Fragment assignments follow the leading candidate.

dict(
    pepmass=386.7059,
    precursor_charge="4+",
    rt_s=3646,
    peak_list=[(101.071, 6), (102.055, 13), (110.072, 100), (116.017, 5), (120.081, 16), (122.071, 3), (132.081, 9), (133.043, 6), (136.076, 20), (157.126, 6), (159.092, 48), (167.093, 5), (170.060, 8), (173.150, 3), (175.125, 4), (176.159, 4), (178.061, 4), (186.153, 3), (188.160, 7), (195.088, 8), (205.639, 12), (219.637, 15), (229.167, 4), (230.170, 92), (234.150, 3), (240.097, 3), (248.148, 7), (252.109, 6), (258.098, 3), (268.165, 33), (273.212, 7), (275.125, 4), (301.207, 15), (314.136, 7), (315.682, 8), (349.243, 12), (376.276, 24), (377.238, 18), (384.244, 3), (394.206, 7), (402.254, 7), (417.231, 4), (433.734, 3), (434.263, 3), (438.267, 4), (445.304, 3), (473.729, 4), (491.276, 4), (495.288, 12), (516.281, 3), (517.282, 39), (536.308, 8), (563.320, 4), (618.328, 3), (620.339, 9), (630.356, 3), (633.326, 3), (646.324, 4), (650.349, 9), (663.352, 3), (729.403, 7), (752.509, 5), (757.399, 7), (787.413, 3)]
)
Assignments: {"y1+ +K[TMT6plex]": 376.276, "y2+ +C[Carbamidomethyl]": 536.308, "y3+ +N": 650.349, "y4+ +H": 787.413, "y4++": 394.206, "b1+ +[TMT6plex]-F": 377.238, "b2+ +W": 563.320, "b3+ +G": 620.339, "b4+ +H": 757.399, "y3-NH3+": 633.326, "a1+": 349.243, "a4+": 729.403, "immonium H": 110.072, "immonium F": 120.081, "immonium C(cam)": 133.043, "immonium W": 159.092, "intact tag": 230.170}
Top candidate: [TMT6plex]-FWGHHNC[Carbamidomethyl]K[TMT6plex]
How sure: high, 99%
PTMs: a TMT 6/10/11-plex tag on the N-terminus, carbamidomethylation on C7 and a TMT 6/10/11-plex tag on K8 | Monoisotopic mass: 1542.7920 Da | Precursor error: +1.6 ppm | Share of listed intensity explained: 52% | Bonds covered: 7 of 7 | Protein match: Apoptosis inhibitor of macrophage (CD5L, W8VYQ1) | Taxon: Canis lupus | Precursor neutral mass: 1542.794 Da | Residues whose order the peaks leave open: none

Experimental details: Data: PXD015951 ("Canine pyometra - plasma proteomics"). Species of origin: Canis lupus familiaris. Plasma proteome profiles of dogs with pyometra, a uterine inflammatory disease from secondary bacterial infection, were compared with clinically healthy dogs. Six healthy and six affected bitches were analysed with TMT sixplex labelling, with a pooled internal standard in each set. Sample details: material: blood plasma. Proteins were digested with trypsin. Mass spectrometer: Q Exactive Plus.